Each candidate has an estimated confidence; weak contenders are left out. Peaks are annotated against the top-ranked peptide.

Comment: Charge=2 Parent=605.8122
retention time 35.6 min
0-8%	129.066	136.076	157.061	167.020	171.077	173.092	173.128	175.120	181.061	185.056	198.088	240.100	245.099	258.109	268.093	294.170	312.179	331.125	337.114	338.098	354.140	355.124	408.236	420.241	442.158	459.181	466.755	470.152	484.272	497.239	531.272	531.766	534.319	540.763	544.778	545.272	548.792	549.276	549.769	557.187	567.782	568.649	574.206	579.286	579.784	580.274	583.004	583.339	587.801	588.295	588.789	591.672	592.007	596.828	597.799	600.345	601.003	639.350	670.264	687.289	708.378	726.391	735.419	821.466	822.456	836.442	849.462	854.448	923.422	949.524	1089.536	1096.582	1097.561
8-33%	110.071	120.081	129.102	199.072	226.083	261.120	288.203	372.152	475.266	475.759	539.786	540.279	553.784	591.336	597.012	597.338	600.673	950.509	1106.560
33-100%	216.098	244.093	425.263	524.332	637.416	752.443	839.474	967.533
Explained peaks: 288.203 y2 | 425.263 y3 | 524.332 y4 | 637.416 y5 | 752.443 y6 | 839.474 y7 | 420.241 y7²⁺ | 967.533 y8 | 484.272 y8²⁺ | 1096.582 y9 | 548.792 y9²⁺ | 244.093 b2 | 372.152 b3 | 459.181 b4 | 574.206 b5 | 687.289 b6 | 923.422 b8 | 408.236 y3-NH3 | 735.419 y6-NH3 | 821.466 y7-H2O | 949.524 y8-H2O | 950.509 y8-NH3 | 475.266 y8-H2O²⁺ | 475.759 y8-NH3²⁺ | 539.786 y9-H2O²⁺ | 540.279 y9-NH3²⁺ | 226.083 b2-H2O | 354.140 b3-H2O | 355.124 b3-NH3 | 442.158 b4-NH3 | 557.187 b5-NH3 | 670.264 b6-NH3 | 216.098 a2 | 240.100 internal EQ-H2O | 258.109 internal EQ | 294.170 internal HR | 331.125 internal QSD | 110.071 imm H | 245.099 b2 M+1
Call: NEQSDLVHRI (prob. 99%)
PTMs: none; Calculated monoisotopic mass: 1209.6102 Da; Mass error: -0.3 ppm; Matched intensity: 62%; Bonds covered: 8 of 9; From protein: 26S proteasome non-ATPase regulatory subunit 12 (PSMD12, O00232); Protein positions: 281-290; Measured neutral mass: 1209.610 Da; Residues the ladder does not order: R9-I10

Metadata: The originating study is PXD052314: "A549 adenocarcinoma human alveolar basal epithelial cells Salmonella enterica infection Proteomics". The study covers Escherichia coli and Homo sapiens. Sample details: strain: A549; material: cells. The peptides went into the measurement without being digested by a protease. Which instrument and fragmentation? Orbitrap Exploris 480 and HCD.